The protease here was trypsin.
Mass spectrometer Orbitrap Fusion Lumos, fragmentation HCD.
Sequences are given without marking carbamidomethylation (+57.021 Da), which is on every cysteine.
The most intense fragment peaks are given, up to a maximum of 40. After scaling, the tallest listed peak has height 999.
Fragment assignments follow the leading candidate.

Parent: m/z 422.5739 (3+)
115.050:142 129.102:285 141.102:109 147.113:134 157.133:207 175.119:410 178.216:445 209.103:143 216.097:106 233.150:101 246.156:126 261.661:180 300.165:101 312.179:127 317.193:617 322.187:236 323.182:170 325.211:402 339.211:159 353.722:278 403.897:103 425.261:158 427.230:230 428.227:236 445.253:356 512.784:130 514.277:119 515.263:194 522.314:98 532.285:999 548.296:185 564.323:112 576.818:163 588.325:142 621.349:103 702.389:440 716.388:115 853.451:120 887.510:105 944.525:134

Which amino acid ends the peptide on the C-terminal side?
Arginine, symbol R.

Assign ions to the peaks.
532.285	y5
317.193	y3
702.389	y7
175.119	y1
445.253	y4
322.187	b3
428.227	y4-NH3
157.133	a2
515.263	y5-NH3
323.182	y6^2
576.818	y10^2
209.103	internal AH
944.525	y8
246.156	y2
514.277	y5-H2O
564.323	b4
216.097	internal SQ
621.349	b5
300.165	y3-NH3

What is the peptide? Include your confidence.
LAHK(+114.04)GISQAAR [99%]

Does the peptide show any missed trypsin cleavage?
Zero missed sites.

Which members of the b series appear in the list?
b3, b4 and b5.